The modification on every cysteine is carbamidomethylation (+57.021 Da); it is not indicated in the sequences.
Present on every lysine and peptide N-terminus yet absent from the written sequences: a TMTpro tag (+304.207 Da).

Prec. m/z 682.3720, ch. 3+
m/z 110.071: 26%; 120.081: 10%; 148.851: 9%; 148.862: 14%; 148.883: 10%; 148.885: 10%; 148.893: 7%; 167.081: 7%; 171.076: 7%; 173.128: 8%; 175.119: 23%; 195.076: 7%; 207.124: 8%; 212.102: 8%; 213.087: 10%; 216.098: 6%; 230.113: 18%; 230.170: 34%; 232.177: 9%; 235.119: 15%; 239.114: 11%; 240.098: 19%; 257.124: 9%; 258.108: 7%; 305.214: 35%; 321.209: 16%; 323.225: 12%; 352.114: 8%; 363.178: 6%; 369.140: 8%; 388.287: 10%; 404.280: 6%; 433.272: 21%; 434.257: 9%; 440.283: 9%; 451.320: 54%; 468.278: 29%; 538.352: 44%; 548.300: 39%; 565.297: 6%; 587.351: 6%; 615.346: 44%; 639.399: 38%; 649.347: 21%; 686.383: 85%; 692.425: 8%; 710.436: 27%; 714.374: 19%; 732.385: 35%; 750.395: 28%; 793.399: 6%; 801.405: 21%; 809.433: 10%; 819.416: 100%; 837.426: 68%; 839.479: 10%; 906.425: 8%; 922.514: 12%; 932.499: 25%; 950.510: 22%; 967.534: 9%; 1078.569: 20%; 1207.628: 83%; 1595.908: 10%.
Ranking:
- QDTTSIQQEATSK, probability 0.99
PTMs: only the fixed ones | Chemical formula: C73[13C]14H147N19[15N]4O32 | Monoisotopic mass: 2044.0934 Da | Precursor mass error: +0.4 ppm | Backbone bonds with an ion: 12 of 12 | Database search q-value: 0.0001 | From protein: CMP-sialic acid transporter (Slc35a1, Q61420) | Residues: 318-330 | Taxon: Mus musculus
Assigned peaks:
- 819.416: b5-H2O
- 837.426: b5
- 451.320: y1
- 538.352: y2
- 548.300: b2
- 639.399: y3
- 305.214: tag ion
- 732.385: b4-H2O
- 750.395: b4
- 710.436: y4
- 932.499: b6-H2O
- 950.510: b6
- 649.347: b3
- 433.272: b1
- 1078.569: b7
- 240.098: internal QE-H2O
- 230.113: internal QE-CO
- 922.514: a6
- 839.479: y5
- 809.433: a5
- 967.534: y6
- 257.124: internal QQ
- 692.425: y4-H2O
- 258.108: internal QE

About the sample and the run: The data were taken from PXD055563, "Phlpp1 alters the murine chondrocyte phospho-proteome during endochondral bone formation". The sample is from Mus musculus. Experimental condition: material: chondrocytes; extract: total protein (unenriched); fraction: 07. Proteolysis: trypsin. The spectra were recorded on Orbitrap Fusion Lumos.